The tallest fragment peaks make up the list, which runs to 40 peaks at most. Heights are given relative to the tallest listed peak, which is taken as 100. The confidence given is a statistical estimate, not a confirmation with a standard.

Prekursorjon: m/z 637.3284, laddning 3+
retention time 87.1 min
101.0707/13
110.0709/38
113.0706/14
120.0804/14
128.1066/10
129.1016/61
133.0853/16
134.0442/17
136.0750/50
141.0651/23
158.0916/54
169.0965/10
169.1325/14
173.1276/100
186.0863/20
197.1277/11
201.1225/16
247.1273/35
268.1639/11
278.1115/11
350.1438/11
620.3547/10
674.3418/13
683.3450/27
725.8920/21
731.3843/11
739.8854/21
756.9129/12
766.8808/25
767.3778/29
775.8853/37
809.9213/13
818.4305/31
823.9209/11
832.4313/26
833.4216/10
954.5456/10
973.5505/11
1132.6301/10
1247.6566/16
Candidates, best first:
- NAPDHKDGYIRVPSILD | 0.90
Modifications: none
Formula: C84H132N24O27
Precursor error: -3.1 ppm
Explained intensity: 61%
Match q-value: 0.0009
Neutral mass: 1908.963 Da
Fragment matches: SI-CO internal 173.1276, a2 158.0916, immonium Y 136.0750, immonium H 110.0709, b14^2+ 775.8853, y2 247.1273, b14-NH3^2+ 767.3778, b15^2+ 832.4313, b14-H2O^2+ 766.8808, b2 186.0863, y1 134.0442, SI internal 201.1225, y11 1247.6566, VP-CO internal 169.1325, y13^2+ 756.9129, b15-NH3^2+ 823.9209, VP internal 197.1277, PDH internal 350.1438, y10 1132.6301, AP internal 169.0965

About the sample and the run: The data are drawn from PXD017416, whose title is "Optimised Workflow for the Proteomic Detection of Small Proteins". Sample from Bacillus subtilis subsp. subtilis str. 168. The proteins underwent trypsin digestion. Peptide fragmentation: HCD.